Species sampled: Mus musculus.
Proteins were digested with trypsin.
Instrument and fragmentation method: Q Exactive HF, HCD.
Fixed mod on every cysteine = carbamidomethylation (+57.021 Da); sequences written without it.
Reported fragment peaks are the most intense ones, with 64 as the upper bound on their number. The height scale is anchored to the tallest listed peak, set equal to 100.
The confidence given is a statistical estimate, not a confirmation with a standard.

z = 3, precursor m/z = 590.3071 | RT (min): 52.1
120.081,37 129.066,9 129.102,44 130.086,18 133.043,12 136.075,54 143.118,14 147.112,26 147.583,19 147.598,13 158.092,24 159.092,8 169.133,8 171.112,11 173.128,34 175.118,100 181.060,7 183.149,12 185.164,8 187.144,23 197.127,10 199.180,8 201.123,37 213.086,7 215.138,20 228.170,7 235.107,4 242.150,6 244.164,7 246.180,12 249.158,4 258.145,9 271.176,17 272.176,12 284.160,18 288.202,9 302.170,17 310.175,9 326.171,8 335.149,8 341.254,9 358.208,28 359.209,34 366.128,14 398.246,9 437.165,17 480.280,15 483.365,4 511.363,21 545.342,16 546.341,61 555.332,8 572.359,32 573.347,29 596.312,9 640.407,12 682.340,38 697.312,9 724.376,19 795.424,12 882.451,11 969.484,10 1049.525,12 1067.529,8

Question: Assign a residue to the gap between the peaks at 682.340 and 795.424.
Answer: The distance between the peaks is 113.084, which fits the residue mass of leucine or isoleucine (L/I), 113.084.

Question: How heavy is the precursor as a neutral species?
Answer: From (m/z − 1.00728) × 3 we get 1767.899 Da.

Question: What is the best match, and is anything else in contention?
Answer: KVIGIECSSISDYAVK
Confidence: high, 99%

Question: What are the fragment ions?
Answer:
y1-H2O	129.102
y1-NH3	130.086
imm. C(cam)	133.043
imm. Y	136.075
y1	147.112
b2	228.170
y2	246.180
b3	341.254
int SDY	366.128
int SDYA	437.165
y4	480.280
a5	483.365
b5	511.363
b6	640.407
y6	682.340
y7	795.424
y8	882.451
y9	969.484

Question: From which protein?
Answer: Protein arginine N-methyltransferase 1 (Prmt1, Q9JIF0), residues 113 to 128.